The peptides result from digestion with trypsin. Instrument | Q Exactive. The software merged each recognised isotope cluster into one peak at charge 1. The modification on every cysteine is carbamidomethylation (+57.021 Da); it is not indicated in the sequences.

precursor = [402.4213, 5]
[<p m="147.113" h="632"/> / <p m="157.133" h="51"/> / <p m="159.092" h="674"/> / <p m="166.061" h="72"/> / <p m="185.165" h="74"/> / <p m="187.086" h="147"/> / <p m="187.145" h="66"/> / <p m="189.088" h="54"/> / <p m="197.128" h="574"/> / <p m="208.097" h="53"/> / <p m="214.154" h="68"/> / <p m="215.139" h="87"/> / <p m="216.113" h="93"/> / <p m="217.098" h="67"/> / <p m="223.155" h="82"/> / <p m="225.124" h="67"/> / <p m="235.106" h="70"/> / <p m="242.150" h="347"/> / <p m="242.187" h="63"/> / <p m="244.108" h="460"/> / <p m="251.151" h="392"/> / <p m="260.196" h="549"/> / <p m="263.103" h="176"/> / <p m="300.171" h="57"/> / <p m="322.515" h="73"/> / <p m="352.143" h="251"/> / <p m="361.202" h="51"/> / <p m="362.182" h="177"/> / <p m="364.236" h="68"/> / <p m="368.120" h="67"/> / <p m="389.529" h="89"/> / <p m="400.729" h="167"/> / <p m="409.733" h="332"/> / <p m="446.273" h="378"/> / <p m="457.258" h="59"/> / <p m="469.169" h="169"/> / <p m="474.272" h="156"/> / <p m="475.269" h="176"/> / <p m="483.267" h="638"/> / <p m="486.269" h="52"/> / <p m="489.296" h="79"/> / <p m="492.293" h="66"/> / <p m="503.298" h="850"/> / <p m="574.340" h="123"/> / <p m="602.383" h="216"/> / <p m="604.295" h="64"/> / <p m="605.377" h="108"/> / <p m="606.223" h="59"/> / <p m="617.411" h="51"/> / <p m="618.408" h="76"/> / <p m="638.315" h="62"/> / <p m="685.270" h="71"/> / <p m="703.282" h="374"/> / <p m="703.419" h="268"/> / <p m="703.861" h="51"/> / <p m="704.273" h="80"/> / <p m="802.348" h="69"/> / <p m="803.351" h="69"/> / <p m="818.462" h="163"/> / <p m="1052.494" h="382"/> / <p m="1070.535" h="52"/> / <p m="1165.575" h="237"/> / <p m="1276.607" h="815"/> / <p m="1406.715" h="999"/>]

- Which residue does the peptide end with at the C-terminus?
  Lysine, written K.

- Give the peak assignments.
  y1 at 147.113, y2 at 260.196, y3 at 446.273, y4 at 503.298, y9 at 1070.535, y10(2+) at 604.295, b2 at 242.150, b4 at 492.293, b5 at 605.377, b12 at 1406.715, b12(2+) at 703.861, y2-18 at 242.187, y4-17 at 486.269, b2-17 at 225.124, b4-17 at 475.269, a2 at 214.154, internal IHI at 364.236, internal HDD at 368.120, internal THDD at 469.169, internal PHTHDD at 703.282, imm. W at 159.092

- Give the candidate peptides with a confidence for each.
  1) LQIHIVPHTHDDVGWLK | 0.99

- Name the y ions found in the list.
  y1, y2, y3, y4, y9 and y10.

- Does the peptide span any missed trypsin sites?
  Zero missed sites.

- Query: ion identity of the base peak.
  The peak at m/z 1406.715 is the ion b12, which here means the first 12 residues (LQIHIVPHTHDD), charge 1+.

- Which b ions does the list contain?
  b2, b4, b5 and b12.